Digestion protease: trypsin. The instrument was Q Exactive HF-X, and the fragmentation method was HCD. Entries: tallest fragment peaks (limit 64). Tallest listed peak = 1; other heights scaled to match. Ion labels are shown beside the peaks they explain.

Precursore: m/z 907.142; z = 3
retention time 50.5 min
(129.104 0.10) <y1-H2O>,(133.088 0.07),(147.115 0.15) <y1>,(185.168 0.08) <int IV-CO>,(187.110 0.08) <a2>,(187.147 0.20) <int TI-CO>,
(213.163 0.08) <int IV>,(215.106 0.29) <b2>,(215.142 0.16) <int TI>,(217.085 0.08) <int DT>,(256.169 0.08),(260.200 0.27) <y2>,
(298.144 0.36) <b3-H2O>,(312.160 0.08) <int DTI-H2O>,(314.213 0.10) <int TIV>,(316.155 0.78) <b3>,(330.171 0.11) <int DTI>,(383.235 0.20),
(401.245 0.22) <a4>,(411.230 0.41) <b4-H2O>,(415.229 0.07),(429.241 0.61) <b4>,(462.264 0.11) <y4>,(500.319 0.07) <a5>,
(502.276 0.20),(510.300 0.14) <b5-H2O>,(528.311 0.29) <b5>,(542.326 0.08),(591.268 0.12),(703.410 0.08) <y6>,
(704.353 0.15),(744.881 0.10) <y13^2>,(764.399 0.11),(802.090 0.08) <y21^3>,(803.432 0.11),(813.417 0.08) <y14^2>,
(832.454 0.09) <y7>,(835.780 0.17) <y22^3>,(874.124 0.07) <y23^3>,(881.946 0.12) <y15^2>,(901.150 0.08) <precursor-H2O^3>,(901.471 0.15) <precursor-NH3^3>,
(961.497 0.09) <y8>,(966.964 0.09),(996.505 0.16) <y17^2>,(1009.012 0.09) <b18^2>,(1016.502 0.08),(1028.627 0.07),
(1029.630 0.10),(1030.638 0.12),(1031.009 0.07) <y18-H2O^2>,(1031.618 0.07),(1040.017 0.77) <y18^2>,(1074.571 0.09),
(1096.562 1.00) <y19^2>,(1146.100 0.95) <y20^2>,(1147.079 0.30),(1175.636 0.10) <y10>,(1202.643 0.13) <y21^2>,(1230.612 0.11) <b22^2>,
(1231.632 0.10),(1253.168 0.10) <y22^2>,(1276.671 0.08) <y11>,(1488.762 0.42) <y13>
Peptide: VDTIVISTQHHPDTTLEELQSDIK - high
Molecular formula: C117H191N31O43; Theoretical neutral mass: 2718.3712 Da; Backbone bonds with an ion: 18 of 23; Protein: S-adenosylmethionine synthase (metK, A0AAW8RH45); Residues: 192-215; Measured neutral mass: 2718.404 Da